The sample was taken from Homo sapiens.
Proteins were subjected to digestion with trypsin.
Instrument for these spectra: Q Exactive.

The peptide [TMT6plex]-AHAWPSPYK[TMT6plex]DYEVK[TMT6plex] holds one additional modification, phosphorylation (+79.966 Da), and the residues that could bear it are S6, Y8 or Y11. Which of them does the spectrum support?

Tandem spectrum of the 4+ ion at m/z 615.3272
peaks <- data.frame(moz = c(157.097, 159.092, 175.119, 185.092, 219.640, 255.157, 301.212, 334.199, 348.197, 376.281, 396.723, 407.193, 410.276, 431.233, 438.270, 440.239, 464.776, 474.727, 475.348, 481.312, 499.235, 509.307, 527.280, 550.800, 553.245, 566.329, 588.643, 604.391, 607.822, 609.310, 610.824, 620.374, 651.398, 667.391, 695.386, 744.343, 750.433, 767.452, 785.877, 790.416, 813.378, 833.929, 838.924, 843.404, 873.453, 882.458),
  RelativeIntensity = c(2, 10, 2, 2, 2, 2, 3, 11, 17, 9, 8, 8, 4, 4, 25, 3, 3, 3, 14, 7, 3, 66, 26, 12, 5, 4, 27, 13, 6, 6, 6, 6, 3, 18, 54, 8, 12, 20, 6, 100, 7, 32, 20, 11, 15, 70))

The site is Y8, and the peptide is written [TMT6plex]-AHAWPSPY[Phospho]K[TMT6plex]DYEVK[TMT6plex]. Looking at b6²⁺ at 440.239, y8³⁺ at 527.280 and y8²⁺ at 790.416, the match is with Y8, not with S6. Y8 accounts for y6²⁺ at 620.374 and y4 at 767.452, which Y11 cannot do.

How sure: very likely, 90%
Close rivals: [TMT6plex]-AHAWPS[Phospho]PYK[TMT6plex]DYEVK[TMT6plex] [long shot, 5%]
Peak identities for the leading candidate:
- y8²⁺, 790.42
- y10²⁺, 882.46
- b3, 509.31
- b4, 695.39
- y9²⁺, 833.93
- y10³⁺, 588.64
- y8³⁺, 527.28
- b2, 438.27
- y4, 767.45
- a4, 667.39
- b4²⁺, 348.20
- y10-H2O²⁺, 873.45
- y2, 475.35
- y3, 604.39
- y4-NH3, 750.43
- imm(W), 159.09
- y1, 376.28
- b5²⁺, 396.72
- a3, 481.31
- PY[Phospho]K[TMT6plex]D internal, 813.38
- p-H2O⁴⁺, 610.82
- y6²⁺, 620.37
- b6-H2O²⁺, 431.23
- a2, 410.28
- b6²⁺, 440.24
- b1, 301.21
- b3²⁺, 255.16
- b2²⁺, 219.64
- PS internal, 185.09
- PS-CO internal, 157.10